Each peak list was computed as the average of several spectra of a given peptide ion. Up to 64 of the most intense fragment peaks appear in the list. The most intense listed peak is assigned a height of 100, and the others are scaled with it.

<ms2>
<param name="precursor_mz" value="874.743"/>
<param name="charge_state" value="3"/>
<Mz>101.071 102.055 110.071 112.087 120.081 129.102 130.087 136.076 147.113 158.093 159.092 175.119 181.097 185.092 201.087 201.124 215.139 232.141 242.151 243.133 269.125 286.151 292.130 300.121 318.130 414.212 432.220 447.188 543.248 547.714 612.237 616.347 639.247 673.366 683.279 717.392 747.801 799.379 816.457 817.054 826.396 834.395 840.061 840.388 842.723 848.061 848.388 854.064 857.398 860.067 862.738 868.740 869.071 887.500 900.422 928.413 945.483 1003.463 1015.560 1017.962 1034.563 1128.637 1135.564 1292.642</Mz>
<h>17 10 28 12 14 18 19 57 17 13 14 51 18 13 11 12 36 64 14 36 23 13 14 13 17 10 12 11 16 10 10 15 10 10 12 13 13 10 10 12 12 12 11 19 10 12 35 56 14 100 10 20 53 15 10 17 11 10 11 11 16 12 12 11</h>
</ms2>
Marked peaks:
mz,ion
175.119,y1 +R
232.141,y2 +G
181.097,y3^2+ +E
432.220,y4 +A
616.347,y6 +AI
717.392,y7 +T
816.457,y8 +V
887.500,y9 +A
1015.560,y10 +Q
1128.637,y11 +L
286.151,b2 +ER
414.212,b3 +Q
543.248,b4 +E
799.379,b6 +QQ
928.413,b7 +E
612.237,b9^2+ +QE[+37.9559]
683.279,b11^2+ +AA
747.801,b12^2+ +E
158.093,y1-NH3
269.125,b2-NH3
639.247,b10-NH3^2+
102.055,a1
900.422,a7
868.740,parent-H2O^3+
869.071,parent-NH3^3+
101.071,immonium Q
112.087,immonium R-NH3
Candidate peptides:
- ERQEQQEQEAAELQAVTAIAEGR plus a potassium ion in place of a proton (+37.956 Da), site not determined - 0.99
Species: Escherichia coli

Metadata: This one is from Escherichia coli. Fragmentation | HCD.